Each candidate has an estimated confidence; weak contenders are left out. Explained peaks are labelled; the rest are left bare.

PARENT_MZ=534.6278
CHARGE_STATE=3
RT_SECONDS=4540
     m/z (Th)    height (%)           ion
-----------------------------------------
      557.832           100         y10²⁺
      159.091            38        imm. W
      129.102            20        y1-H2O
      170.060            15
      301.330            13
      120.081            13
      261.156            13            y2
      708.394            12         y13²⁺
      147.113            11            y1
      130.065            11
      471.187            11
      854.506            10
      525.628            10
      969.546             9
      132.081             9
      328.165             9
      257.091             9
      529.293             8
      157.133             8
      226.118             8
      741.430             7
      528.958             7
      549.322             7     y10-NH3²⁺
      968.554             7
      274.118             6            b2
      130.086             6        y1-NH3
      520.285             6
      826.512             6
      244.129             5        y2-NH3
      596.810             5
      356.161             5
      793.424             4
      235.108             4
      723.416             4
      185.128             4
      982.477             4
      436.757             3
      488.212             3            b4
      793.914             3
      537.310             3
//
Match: WSVDPRVSISTLNK
Probability correct: 0.90
Mods: none
Error: +2.7 ppm
From protein: Neuronal growth regulator 1 (Negr1, Q80Z24)
Residues: 79-92
Organism: Mus musculus
Precursor neutral mass: 1600.862 Da

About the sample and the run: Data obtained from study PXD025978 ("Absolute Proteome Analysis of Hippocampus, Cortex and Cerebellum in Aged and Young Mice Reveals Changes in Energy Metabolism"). Taxonomy: Mus musculus. Label-free total protein approach proteomics comparing young (1 month) and aged (22 month) mouse brains. Hippocampus, frontal cortex and cerebellum from five animals per age group were analysed to assess age-related changes in energy metabolism and neurotransmission proteins. Sample details: strain: C57BL/10J; extract: SDS lysate, MED FASP LysC and trypsin digest. Digestion was done with trypsin. Which instrument and fragmentation? Q Exactive HF and HCD.